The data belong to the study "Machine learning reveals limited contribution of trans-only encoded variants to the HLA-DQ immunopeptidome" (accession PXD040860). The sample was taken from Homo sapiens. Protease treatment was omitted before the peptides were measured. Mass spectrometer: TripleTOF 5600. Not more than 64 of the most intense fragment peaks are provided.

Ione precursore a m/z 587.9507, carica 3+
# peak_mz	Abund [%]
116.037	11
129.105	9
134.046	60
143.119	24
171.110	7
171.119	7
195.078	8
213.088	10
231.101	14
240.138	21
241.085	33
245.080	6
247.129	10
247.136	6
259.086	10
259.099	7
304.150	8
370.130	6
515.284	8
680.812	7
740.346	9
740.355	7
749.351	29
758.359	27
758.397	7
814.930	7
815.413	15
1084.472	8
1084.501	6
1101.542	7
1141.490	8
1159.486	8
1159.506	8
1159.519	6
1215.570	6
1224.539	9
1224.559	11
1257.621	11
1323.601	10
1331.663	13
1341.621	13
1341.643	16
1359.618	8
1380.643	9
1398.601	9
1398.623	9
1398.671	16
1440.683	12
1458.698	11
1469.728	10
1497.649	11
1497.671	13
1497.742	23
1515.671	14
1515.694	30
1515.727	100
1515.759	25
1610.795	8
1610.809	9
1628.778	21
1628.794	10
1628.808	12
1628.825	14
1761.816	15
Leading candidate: EEEDKKEDVGTVVGID, probability 0.90
Formula: C73H120N18O32
Theoretical neutral mass: 1760.8316 Da
Share of listed intensity explained: 42%
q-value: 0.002
Protein's organism: Homo sapiens
Measured neutral mass: 1760.830 Da
Order not fixed by the main ion series: E1-G10, T11-V12
Ion assignments: 134.046 y1; 231.101 a2; 241.085 b2-H2O; 247.129 y2; 304.150 y3; 370.130 b3-H2O; 749.351 b14-H2O^2+; 758.359 b14^2+; 1084.472 b9-H2O; 1141.490 b10-H2O; 1159.506 b10; 1341.621 b12-H2O; 1359.618 b12; 1440.683 b13-H2O; 1458.698 b13; 1515.727 b14; 1610.795 b15-H2O; 1628.808 b15